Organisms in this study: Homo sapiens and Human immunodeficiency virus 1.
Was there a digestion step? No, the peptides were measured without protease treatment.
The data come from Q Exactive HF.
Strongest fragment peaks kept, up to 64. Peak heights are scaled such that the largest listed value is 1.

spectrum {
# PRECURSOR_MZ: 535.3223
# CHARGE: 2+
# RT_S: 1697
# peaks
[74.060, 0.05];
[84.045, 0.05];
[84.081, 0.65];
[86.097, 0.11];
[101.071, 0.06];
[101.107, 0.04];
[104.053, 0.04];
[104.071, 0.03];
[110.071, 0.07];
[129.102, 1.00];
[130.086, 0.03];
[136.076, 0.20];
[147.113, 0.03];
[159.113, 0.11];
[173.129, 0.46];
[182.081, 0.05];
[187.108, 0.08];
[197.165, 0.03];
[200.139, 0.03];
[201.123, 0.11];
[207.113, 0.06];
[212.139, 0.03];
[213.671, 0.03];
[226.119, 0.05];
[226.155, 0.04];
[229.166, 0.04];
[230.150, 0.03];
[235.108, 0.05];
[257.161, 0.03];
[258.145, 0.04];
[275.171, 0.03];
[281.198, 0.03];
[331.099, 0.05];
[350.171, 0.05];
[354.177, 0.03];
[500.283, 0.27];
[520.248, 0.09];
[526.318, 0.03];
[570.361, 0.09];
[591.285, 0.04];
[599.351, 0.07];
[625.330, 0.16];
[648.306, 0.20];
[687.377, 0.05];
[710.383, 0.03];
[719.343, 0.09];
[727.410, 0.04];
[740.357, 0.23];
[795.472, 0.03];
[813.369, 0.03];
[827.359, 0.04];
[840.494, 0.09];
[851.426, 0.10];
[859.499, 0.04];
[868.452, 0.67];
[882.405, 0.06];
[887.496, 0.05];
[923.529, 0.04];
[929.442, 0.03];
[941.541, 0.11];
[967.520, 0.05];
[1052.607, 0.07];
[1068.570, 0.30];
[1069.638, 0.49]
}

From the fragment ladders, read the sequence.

The neutral mass is 1068.630 Da for the 2+ precursor at m/z 535.3223.

The y ladder begins at 19.018 (water plus a proton) and is read from the C-terminus:
y1 147.113: +128.095 = K
y2 275.171: +128.058 = Q
y4 500.283: +225.112 = a gap consistent with P + Q
y5 599.351: +99.068 = V
y6 727.410: +128.059 = Q
y7 840.494: +113.084 = L/I
y8 941.541: +101.047 = T
The last y ion falls 128.10 short of MH+, which corresponds to K

b-ion series, N-terminus onward, starting at 1.007 (a proton):
b2 230.150: +229.143 = a gap consistent with K + T
b? 570.361: +340.211 = a stretch of undetermined residues
b? 795.472: +225.111 = a gap consistent with P + Q
b? 923.529: +128.057 = Q
Remainder from the last b ion to MH+ minus water: 128.10 = K

So far the sequence reads KTLQV(225.111 Da)QK, with masses in place of the unread parts. Mass does not tell L from I, so L stands for either.

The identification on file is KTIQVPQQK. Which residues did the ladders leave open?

225.111: PQ, 225.111 by calculation
Whole peptide: calculated 1068.629 Da, measured 1068.630.

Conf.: confident
Identified fragments:
ion	m/z
y1+	147.113
y2+	275.171
y4+	500.283
y5+	599.351
y6+	727.410
y7+	840.494
y8+	941.541
b2+	230.150
b5+	570.361
b7+	795.472
b8+	923.529
y1-H2O+	129.102
y1-NH3+	130.086
y2-H2O+	257.161
y2-NH3+	258.145
y6-NH3+	710.383
b2-H2O+	212.139
a1+	101.107
precursor-H2O++	526.318
precursor+	1069.638
imm(T)	74.060
imm(Q-NH3)	84.045
imm(K-NH3)	84.081
imm(L/I)	86.097
imm(Q)	101.071
Likely also present: TVKDSRTVY/2 at m/z 534.79, with y1+ 182.081, b2+ 201.123, y5+ 625.330, b6+ 687.377, y6+ 740.357, y7+ 868.452, b8+ 887.496, y8+ 967.520